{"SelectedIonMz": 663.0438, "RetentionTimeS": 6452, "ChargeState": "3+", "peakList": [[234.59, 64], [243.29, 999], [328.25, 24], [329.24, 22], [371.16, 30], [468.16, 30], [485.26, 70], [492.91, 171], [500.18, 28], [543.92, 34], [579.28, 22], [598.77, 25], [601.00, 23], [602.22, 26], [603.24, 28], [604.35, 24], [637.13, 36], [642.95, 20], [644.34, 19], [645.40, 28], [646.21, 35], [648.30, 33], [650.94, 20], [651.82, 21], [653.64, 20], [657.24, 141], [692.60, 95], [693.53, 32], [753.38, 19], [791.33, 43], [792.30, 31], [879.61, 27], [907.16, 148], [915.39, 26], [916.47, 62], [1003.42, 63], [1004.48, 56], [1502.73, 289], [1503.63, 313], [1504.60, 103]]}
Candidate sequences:
#1 [TMT6plex]-TLSLFPDTLLGDPGRR | 90%
Modified residues: a TMT 6/10/11-plex tag on the N-terminus | Formula: C86[13C]4H148N23[15N]O26 | Bond coverage: 6 of 15 | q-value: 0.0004 | Protein: Potassium voltage-gated channel subfamily A member 6 (Kcna6, Q61923) | Position in protein: 58-73 | Protein's organism: Mus musculus | Neutral mass: 1986.110 Da | Order not fixed by the main ion series: T1-L4, P6-D7, T8-L10, G11-D12, P13-R15
Peak identities: y4++ at 243.29, y3-NH3 at 371.16, y4-NH3 at 468.16, y4 at 485.26, y9++ at 492.91, b8-H2O++ at 543.92, y11++ at 598.77, b4 at 644.34, y6 at 657.24, b15++ at 907.16, b7 at 1003.42, b12 at 1502.73, b12 iso1 at 1503.63

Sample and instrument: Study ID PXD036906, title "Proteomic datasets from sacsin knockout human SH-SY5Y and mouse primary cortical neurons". The analysed material came from Mus musculus. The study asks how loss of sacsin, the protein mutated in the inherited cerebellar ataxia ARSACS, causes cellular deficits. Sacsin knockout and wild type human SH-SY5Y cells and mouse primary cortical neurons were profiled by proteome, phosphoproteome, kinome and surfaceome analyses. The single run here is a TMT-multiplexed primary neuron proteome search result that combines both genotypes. Digestion of the proteins employed trypsin. Acquired with CID fragmentation. Expect fragment mass errors of up to 0.5 m/z.